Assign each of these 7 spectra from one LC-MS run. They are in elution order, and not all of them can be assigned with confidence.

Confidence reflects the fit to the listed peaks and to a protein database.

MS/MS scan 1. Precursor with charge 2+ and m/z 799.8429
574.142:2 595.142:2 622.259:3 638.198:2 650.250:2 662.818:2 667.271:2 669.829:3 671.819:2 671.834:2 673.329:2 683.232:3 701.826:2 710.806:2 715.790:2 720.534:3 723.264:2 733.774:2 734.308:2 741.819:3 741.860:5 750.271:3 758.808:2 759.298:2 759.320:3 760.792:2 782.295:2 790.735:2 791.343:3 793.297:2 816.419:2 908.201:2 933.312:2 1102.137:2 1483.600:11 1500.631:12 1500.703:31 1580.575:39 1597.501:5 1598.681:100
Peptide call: ASSHSSQT[+79.9663]QGGGSVTK
Estimated confidence: 15%
Not ruled out: ASSHS[+79.9663]SQTQGGGSVTK 15%; ASS[+79.9663]HSSQTQGGGSVTK 10%; ASSHSS[+79.9663]QTQGGGSVTK 5%
The fragments leave the site open.
Observed mass: 1597.671 Da
Marked peaks (first sequence):
574.142 2 none
595.142 2 none
622.259 3 none
638.198 2 none
650.250 2 none
662.818 2 none
667.271 2 b7-H2O
669.829 3 none
671.819 2 y14-H3PO4^2+
671.834 2 none
673.329 2 none
683.232 3 none
701.826 2 none
710.806 2 none
715.790 2 none
720.534 3 none
723.264 2 none
733.774 2 none
734.308 2 none
741.819 3 none
741.860 5 none
750.271 3 none
758.808 2 none
759.298 2 none
759.320 3 none
760.792 2 none
782.295 2 none
790.735 2 none
791.343 3 prec-NH3^2+
793.297 2 none
816.419 2 y9-H3PO4
908.201 2 none
933.312 2 none
1102.137 2 none
1483.600 11 none
1500.631 12 none
1500.703 31 none
1580.575 39 none
1597.501 5 none
1598.681 100 prec

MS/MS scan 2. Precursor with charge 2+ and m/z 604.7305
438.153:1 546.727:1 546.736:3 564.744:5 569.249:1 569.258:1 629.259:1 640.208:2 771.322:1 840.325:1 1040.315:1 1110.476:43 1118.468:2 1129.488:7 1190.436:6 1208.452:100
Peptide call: RNS[+79.9663]SDSFC[+57.0215]R
Estimated confidence: 85%
Not ruled out: RNSS[+79.9663]DSFC[+57.0215]R 5%
The fragments leave the site open.
Chemical formula: C43H70N17O20PS
Explained intensity: 61%
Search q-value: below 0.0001
Source protein: Tetratricopeptide repeat protein 14 (TTC14, Q96N46)
Observed mass: 1207.446 Da
Marked peaks (first sequence):
438.153 1 b3
546.727 1 none
546.736 3 none
564.744 5 none
569.249 1 y4
569.258 1 none
629.259 1 b6-H3PO4
640.208 2 b5
771.322 1 y6
840.325 1 y7-H3PO4
1040.315 1 none
1110.476 43 none
1118.468 2 none
1129.488 7 none
1190.436 6 none
1208.452 100 prec

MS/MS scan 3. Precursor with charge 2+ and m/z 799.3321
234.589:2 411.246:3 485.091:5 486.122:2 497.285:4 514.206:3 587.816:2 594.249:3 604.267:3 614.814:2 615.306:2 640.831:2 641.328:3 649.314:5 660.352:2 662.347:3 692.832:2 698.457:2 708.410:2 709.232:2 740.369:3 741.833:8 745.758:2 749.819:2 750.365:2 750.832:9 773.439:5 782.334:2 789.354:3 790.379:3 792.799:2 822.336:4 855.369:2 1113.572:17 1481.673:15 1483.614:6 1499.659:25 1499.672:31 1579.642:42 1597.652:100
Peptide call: DSS[+79.9663]DPNELYVNHK
Estimated confidence: 90%
Not ruled out: none
Chemical formula: C64H97N18O28P
Explained intensity: 41%
Source protein: DNA-directed RNA polymerases I and III subunit RPAC1 (POLR1C, O15160)
Observed mass: 1596.650 Da
Marked peaks:
234.589 2 none
411.246 3 none
485.091 5 b4
486.122 2 none
497.285 4 y4
514.206 3 none
587.816 2 none
594.249 3 none
604.267 3 none
614.814 2 none
615.306 2 none
640.831 2 none
641.328 3 none
649.314 5 y11-H3PO4^2+
660.352 2 y5
662.347 3 none
692.832 2 y12-H3PO4^2+
698.457 2 none
708.410 2 none
709.232 2 none
740.369 3 none
741.833 8 none
745.758 2 none
749.819 2 none
750.365 2 none
750.832 9 none
773.439 5 y6
782.334 2 none
789.354 3 none
790.379 3 none
792.799 2 none
822.336 4 none
855.369 2 none
1113.572 17 y9
1481.673 15 none
1483.614 6 none
1499.659 25 none
1499.672 31 none
1579.642 42 none
1597.652 100 prec

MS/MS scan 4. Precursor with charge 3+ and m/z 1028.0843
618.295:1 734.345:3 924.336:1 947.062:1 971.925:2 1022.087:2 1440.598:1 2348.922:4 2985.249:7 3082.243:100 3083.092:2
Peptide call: EDKS[+79.9663]PSEESAPTTSPESVSGS[+79.9663]VPSSGSSGR
Estimated confidence: 20%
Not ruled out: EDKS[+79.9663]PSEESAPTTSPESVS[+79.9663]GSVPSSGSSGR 10%; EDKS[+79.9663]PSEESAPTTS[+79.9663]PESVSGSVPSSGSSGR 5%
The fragments leave the site open.
Observed mass: 3081.231 Da
Marked peaks (first sequence):
618.295 1 none
734.345 3 y8
924.336 1 none
947.062 1 none
971.925 2 y20^2+
1022.087 2 prec-H2O^3+
1440.598 1 none
2348.922 4 b22
2985.249 7 none
3082.243 100 prec
3083.092 2 none

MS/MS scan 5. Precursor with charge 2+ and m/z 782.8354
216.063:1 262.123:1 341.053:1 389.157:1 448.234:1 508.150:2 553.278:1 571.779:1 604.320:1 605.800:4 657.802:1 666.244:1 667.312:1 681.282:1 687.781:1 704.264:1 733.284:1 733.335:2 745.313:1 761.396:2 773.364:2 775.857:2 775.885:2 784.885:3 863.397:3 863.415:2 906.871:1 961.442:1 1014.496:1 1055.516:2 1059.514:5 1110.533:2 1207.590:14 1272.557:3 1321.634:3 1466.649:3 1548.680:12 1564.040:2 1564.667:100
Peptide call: Y[+79.9663]NPPDHDVVAMAR
Estimated confidence: 90%
Not ruled out: none
Chemical formula: C64H98N19O23PS
Explained intensity: 65%
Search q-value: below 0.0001
Source protein: Bromodomain-containing protein 2 (BRD2, P25440)
Observed mass: 1563.656 Da
Marked peaks:
216.063 1 none
262.123 1 none
341.053 1 b2-NH3
389.157 1 none
448.234 1 y4
508.150 2 none
553.278 1 none
571.779 1 none
604.320 1 none
605.800 4 none
657.802 1 none
666.244 1 none
667.312 1 none
681.282 1 none
687.781 1 none
704.264 1 none
733.284 1 none
733.335 2 none
745.313 1 none
761.396 2 y7
773.364 2 none
775.857 2 none
775.885 2 none
784.885 3 none
863.397 3 none
863.415 2 none
906.871 1 none
961.442 1 none
1014.496 1 none
1055.516 2 none
1059.514 5 none
1110.533 2 y10
1207.590 14 y11
1272.557 3 none
1321.634 3 y12
1466.649 3 none
1548.680 12 none
1564.040 2 none
1564.667 100 prec

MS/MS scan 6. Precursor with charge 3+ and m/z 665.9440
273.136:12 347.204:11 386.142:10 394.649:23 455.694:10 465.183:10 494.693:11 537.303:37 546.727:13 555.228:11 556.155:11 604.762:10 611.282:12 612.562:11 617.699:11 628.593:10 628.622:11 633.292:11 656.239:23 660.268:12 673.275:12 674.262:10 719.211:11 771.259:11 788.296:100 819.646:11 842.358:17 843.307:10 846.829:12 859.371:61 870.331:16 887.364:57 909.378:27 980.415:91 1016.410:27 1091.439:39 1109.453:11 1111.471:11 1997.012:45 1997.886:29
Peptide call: NYHSGNDVEAY[+79.9663]EYLNK
Estimated confidence: 90%
Not ruled out: none
Chemical formula: C84H119N22O33P
Explained intensity: 69%
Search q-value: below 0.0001
Source protein: NEDD8 ultimate buster 1 (NUB1, Q9Y5A7)
Observed mass: 1994.810 Da
Marked peaks:
273.136 12 none
347.204 11 none
386.142 10 b7-NH3^2+
394.649 23 b7^2+
455.694 10 none
465.183 10 none
494.693 11 none
537.303 37 y4
546.727 13 y8-NH3^2+
555.228 11 y8^2+
556.155 11 none
604.762 10 y9^2+
611.282 12 none
612.562 11 none
617.699 11 none
628.593 10 none
628.622 11 none
633.292 11 prec-H3PO4^3+
656.239 23 b6-NH3
660.268 12 prec-NH3^3+
673.275 12 b6
674.262 10 none
719.211 11 none
771.259 11 b7-NH3
788.296 100 b7
819.646 11 none
842.358 17 none
843.307 10 none
846.829 12 none
859.371 61 a8
870.331 16 b8-NH3
887.364 57 b8
909.378 27 y6
980.415 91 y7
1016.410 27 b9
1091.439 39 y8-H2O
1109.453 11 y8
1111.471 11 none
1997.012 45 none
1997.886 29 none

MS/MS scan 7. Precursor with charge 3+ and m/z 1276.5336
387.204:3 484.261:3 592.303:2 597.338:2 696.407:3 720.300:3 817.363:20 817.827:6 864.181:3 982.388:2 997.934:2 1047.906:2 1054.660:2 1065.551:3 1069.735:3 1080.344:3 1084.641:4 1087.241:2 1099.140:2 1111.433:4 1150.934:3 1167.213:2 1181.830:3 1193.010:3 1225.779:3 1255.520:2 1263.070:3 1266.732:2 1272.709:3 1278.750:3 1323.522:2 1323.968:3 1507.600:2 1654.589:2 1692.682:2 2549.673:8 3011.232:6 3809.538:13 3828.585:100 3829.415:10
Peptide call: WTPVIVSNS[+79.9663]VVSEEEEEEAEEGENEEPQC[+57.0215]QER
Estimated confidence: 25%
Not ruled out: WTPVIVS[+79.9663]NSVVSEEEEEEAEEGENEEPQC[+57.0215]QER 20%; WTPVIVSNSVVS[+79.9663]EEEEEEAEEGENEEPQC[+57.0215]QER 15%
The fragments leave the site open.
Observed mass: 3826.579 Da
Marked peaks (first sequence):
387.204 3 none
484.261 3 b4
592.303 2 none
597.338 2 b5
696.407 3 b6
720.300 3 y5
817.363 20 y6
817.827 6 none
864.181 3 none
982.388 2 none
997.934 2 none
1047.906 2 none
1054.660 2 none
1065.551 3 none
1069.735 3 none
1080.344 3 none
1084.641 4 none
1087.241 2 none
1099.140 2 none
1111.433 4 none
1150.934 3 none
1167.213 2 none
1181.830 3 none
1193.010 3 none
1225.779 3 none
1255.520 2 none
1263.070 3 none
1266.732 2 none
1272.709 3 none
1278.750 3 none
1323.522 2 none
1323.968 3 none
1507.600 2 none
1654.589 2 none
1692.682 2 none
2549.673 8 none
3011.232 6 b26
3809.538 13 none
3828.585 100 none
3829.415 10 none

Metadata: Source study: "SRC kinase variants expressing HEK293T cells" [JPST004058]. Species sampled: Homo sapiens. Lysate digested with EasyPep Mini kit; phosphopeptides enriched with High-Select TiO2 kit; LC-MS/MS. The sample: strain: HEK293T; material: cell lysate; extract: TiO2 phosphopeptide enrichment. Digestion: trypsin.